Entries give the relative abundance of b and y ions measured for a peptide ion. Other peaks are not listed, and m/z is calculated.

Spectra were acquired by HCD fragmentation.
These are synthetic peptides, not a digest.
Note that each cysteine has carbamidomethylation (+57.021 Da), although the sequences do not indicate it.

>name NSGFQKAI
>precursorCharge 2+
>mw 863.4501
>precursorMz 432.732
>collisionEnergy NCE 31
132.102,71 [y1]
202.082,100 [b2]
203.139,32 [y2]
259.104,29 [b3]
303.684,12 [y5++]
331.234,89 [y3]
375.711,6 [y7++]
406.172,9 [b4]
459.293,41 [y4]
534.231,6 [b5]
606.361,22 [y5]
663.382,36 [y6]
733.363,20 [b7]
750.414,15 [y7]

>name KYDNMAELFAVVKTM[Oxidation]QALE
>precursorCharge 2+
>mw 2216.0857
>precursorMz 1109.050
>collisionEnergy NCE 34
148.060,26 [y1]
292.166,30 [b2]
407.193,37 [b3]
521.235,37 [b4]
592.276,25 [b10++]
652.276,52 [b5]
723.313,48 [b6]
836.418,82 [y7]
852.356,64 [b7]
935.487,29 [y8]
965.440,81 [b8]
1035.524,25 [b18++]
1105.592,51 [y10]
1112.508,58 [b9]
1183.545,100 [b10]
1282.614,89 [b11]
1381.682,43 [b12]

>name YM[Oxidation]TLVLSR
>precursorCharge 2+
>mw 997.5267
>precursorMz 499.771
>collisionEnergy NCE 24
175.119,4 [y1]
262.151,8 [y2]
294.197,1 [y5++]
311.106,46 [b2]
344.721,1 [y6++]
375.235,18 [y3]
412.154,10 [b3]
418.239,8 [y7++]
474.303,27 [y4]
525.238,4 [b4]
587.388,20 [y5]
624.306,2 [b5]
688.435,100 [y6]
737.390,1 [b6]
835.471,8 [y7]

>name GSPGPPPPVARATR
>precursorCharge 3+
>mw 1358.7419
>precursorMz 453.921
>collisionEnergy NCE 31
145.061,2 [b2]
175.119,4 [y1]
242.114,1 [b3]
299.135,3 [b4]
347.204,1 [y3]
385.735,3 [y7++]
434.262,36 [y8++]
482.788,82 [y9++]
531.314,51 [y10++]
559.825,100 [y11++]
608.352,13 [y12++]
770.463,2 [y7]
867.516,5 [y8]
964.569,3 [y9]

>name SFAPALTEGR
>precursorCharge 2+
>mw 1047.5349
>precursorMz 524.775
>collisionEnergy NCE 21
232.140,1 [y2]
235.108,39 [b2]
306.145,37 [b3]
361.183,2 [y3]
372.206,100 [y7++]
403.198,1 [b4]
407.725,51 [y8++]
462.231,6 [y4]
474.235,2 [b5]
481.259,1 [y9++]
575.315,5 [y5]
587.319,3 [b6]
646.352,5 [y6]
743.405,80 [y7]
814.442,27 [y8]

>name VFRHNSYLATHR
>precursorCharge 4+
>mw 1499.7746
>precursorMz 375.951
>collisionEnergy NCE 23
156.593,12 [y2++]
175.119,13 [y1]
207.116,16 [y3++]
242.635,9 [y4++]
247.144,1 [b2]
270.656,14 [b4++]
299.177,13 [y5++]
312.178,46 [y2]
321.167,2 [y8+++]
327.677,12 [b5++]
371.193,33 [b6++]
380.709,9 [y6++]
403.245,3 [b3]
413.226,67 [y3]
418.887,17 [y10+++]
424.225,17 [y7++]
452.725,60 [b7++]
467.909,100 [y11+++]
481.246,9 [y8++]
484.263,67 [y4]
509.267,54 [b8++]
540.304,13 [b4]
544.785,27 [b9++]
549.776,2 [y9++]
595.309,2 [b10++]
597.347,33 [y5]
760.410,7 [y6]
904.442,5 [b7]

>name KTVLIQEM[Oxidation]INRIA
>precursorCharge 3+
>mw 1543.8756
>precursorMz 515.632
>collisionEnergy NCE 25
203.139,10 [y2]
230.150,6 [b2]
278.197,6 [b5++]
293.687,7 [y5++]
329.218,13 [b3]
342.226,20 [b6++]
359.240,14 [y3]
367.205,19 [y6++]
406.747,16 [b7++]
431.726,14 [y7++]
442.302,62 [b4]
473.283,100 [y4]
480.265,25 [b8++]
495.755,34 [y8++]
536.807,3 [b9++]
552.298,10 [y9++]
555.386,98 [b5]
586.367,85 [y5]
608.840,3 [y10++]
658.374,2 [y11++]
671.879,45 [b11++]
683.445,29 [b6]
728.421,13 [b12++]
733.403,41 [y6]
812.488,22 [b7]
862.445,44 [y7]
959.523,16 [b8]
990.504,6 [y8]

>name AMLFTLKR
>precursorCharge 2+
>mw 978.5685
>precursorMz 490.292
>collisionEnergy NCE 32
175.119,33 [y1]
203.085,54 [b2]
303.214,6 [y2]
316.169,15 [b3]
332.711,21 [y5++]
389.253,44 [y6++]
416.298,8 [y3]
454.773,13 [y7++]
517.346,53 [y4]
664.414,100 [y5]
777.498,79 [y6]
908.539,5 [y7]

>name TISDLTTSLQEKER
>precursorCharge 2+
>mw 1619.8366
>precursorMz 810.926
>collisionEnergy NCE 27
175.119,9 [y1]
215.139,26 [b2]
302.171,5 [b3]
304.162,6 [y2]
417.198,25 [b4]
432.257,9 [y3]
495.764,1 [y8++]
530.282,8 [b5]
546.288,9 [y9++]
561.299,9 [y4]
602.830,23 [y10++]
631.330,5 [b6]
660.344,16 [y11++]
689.358,20 [y5]
703.860,100 [y12++]
732.377,2 [b7]
760.402,9 [y13++]
802.442,48 [y6]
889.474,32 [y7]
990.521,49 [y8]
1060.552,1 [b10]
1091.569,64 [y9]
1189.595,1 [b11]
1204.653,12 [y10]
1319.680,9 [y11]
1406.712,36 [y12]
1446.732,2 [b13]

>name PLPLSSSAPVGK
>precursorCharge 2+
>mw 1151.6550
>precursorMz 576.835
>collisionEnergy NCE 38
147.113,16 [y1]
204.134,35 [y2]
211.144,68 [b2]
303.203,5 [y3]
308.197,4 [b3]
400.255,100 [y4]
471.293,15 [y5]
471.766,23 [y10++]
528.308,2 [y11++]
558.325,13 [y6]
645.357,18 [y7]
732.389,76 [y8]
845.473,28 [y9]
942.525,46 [y10]
1055.609,2 [y11]

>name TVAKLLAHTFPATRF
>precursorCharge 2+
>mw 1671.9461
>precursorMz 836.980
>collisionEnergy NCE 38
166.086,36 [y1]
201.123,69 [b2]
272.160,16 [b3]
322.187,19 [y2]
513.340,45 [b5]
591.325,41 [y5]
738.393,24 [y6]
839.441,44 [y7]
976.500,66 [y8]
1047.537,70 [y9]
1160.621,100 [y10]
1273.705,47 [y11]